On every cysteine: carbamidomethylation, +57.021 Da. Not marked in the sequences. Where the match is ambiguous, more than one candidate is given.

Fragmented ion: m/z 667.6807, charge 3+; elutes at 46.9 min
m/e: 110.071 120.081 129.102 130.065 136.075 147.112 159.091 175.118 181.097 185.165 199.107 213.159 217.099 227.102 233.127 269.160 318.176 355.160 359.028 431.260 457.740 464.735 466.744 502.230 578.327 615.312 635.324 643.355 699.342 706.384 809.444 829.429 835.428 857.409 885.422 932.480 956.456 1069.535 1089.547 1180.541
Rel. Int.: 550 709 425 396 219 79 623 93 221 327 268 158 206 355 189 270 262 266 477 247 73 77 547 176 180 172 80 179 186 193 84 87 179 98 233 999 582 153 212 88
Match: LVHDSFWALPEQFLGNK, 0.99
Mods: none
Elemental formula: C95H137N23O25
Theoretical neutral mass: 2000.0156 Da
Bond coverage: 12 of 16
Protein: Basement membrane-specific heparan sulfate proteoglycan core protein (HSPG2, P98160)
Location: 590-606
Protein's organism: Homo sapiens
Neutral mass: 2000.020 Da
Order not shown by the fragments: L1-V2, H3-D4, S5-F6, G15-N16
Annotation: 147.112 y1, 318.176 y3, 431.260 y4, 578.327 y5, 706.384 y6, 835.428 y7, 932.480 y8, 466.744 y8++, 213.159 b2, 233.127 b4++, 699.342 b6, 885.422 b7, 956.456 b8, 1069.535 b9, 129.102 y1-H2O, 457.740 y8-H2O++, 185.165 a2, 199.107 int. PE-CO, 227.102 int. PE, 355.160 int. PEQ, 502.230 int. PEQF, 615.312 int. PEQFL, 110.071 imm(H), 120.081 imm(F), 159.091 imm(W)

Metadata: The sample under study is from Homo sapiens. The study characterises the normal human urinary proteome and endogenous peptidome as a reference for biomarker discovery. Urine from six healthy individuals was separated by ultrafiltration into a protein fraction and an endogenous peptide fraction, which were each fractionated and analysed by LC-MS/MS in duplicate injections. Conditions of this sample: material: urine; clinical group: healthy; extract: protein fraction (ultrafiltration retentate, digested); fraction: fraction 6; method: LC-MS/MS, Q Exactive. Tandem mass spectra were obtained by HCD.